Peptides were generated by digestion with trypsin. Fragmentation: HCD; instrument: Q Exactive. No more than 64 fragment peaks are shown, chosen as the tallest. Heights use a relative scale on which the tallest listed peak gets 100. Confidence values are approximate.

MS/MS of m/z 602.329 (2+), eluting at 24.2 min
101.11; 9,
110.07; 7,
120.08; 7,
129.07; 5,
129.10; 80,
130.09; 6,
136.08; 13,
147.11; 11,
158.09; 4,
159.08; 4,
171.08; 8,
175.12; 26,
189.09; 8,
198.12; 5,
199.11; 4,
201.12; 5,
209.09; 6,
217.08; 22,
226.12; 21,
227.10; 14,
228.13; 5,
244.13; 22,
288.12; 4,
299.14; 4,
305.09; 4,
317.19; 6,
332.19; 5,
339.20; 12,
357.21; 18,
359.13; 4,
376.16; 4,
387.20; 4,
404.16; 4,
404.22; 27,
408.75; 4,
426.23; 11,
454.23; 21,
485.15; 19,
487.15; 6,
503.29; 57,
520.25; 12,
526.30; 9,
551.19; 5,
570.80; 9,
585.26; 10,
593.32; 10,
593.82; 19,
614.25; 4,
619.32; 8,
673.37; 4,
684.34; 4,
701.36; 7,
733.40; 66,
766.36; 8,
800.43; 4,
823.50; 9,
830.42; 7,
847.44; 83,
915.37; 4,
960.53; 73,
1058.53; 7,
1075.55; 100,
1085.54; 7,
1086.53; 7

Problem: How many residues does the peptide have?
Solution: It has 11 residues.

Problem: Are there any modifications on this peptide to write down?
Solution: Negative.

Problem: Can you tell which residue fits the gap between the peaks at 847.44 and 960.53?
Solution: The spacing comes out at 113.09. That corresponds to leucine or isoleucine (L/I), residue mass 113.08.

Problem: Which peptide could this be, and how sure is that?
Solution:
- KDLNMVVSAAR [firm, 99%]

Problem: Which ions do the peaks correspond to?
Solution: a(1)+ = 101.11 | y(1)-NH3+ = 158.09 | internal SA = 159.08 | y(1)+ = 175.12 | b(2)-H2O+ = 226.12 | b(2)-NH3+ = 227.10 | internal LN = 228.13 | b(2)+ = 244.13 | y(3)+ = 317.19 | b(3)-H2O+ = 339.20 | b(3)+ = 357.21 | y(4)-NH3+ = 387.20 | y(4)+ = 404.22 | b(4)-NH3+ = 454.23 | y(5)+ = 503.29 | b(5)-NH3+ = 585.26 | p-H2O++ = 593.32 | p-NH3++ = 593.82 | a(6)+ = 673.37 | b(6)-NH3+ = 684.34 | b(6)+ = 701.36 | y(7)+ = 733.40 | b(7)+ = 800.43 | y(8)-NH3+ = 830.42 | y(8)+ = 847.44 | y(9)+ = 960.53 | y(10)-NH3+ = 1058.53 | y(10)+ = 1075.55

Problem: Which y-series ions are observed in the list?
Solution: y1, y3, y4, y5, y7, y8, y9 and y10.

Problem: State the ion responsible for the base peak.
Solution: The ion y(10)+ accounts for m/z 1075.55: the last 10 residues (DLNMVVSAAR), charge 1+.

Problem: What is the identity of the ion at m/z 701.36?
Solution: It is b(6)+ at m/z 701.36: the first 6 residues (KDLNMV), charge 1+.

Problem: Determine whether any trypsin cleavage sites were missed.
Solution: 1 missed: after K1.